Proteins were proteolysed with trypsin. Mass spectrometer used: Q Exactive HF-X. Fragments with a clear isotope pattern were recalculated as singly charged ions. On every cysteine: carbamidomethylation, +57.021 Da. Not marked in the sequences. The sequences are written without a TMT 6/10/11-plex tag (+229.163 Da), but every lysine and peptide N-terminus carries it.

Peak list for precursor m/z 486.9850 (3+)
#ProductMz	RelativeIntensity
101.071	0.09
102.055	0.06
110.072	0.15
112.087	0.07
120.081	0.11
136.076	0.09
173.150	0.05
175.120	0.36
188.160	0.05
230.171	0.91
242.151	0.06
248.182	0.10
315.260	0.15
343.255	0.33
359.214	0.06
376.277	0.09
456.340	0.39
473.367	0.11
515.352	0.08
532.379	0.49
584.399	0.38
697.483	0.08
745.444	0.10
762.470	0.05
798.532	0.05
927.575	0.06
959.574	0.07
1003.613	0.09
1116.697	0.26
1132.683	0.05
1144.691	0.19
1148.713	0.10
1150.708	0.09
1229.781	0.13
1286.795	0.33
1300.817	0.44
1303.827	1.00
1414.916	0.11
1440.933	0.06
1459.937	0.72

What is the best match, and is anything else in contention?
LLQLTEKR (99%)

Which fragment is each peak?
175.120 (y1) | 532.379 (y2) | 762.470 (y4) | 1003.613 (y6) | 1116.697 (y7) | 343.255 (b1) | 456.340 (b2) | 584.399 (b3) | 697.483 (b4) | 798.532 (b5) | 927.575 (b6) | 515.352 (y2-NH3) | 745.444 (y4-NH3) | 315.260 (a1) | 101.071 (Q immonium) | 102.055 (E immonium) | 112.087 (R-NH3 immonium) | 230.171 (tag ion)

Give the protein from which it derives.
Spectrin beta chain, non-erythrocytic 1 (SPTBN1, Q01082), residues 1992 to 1999.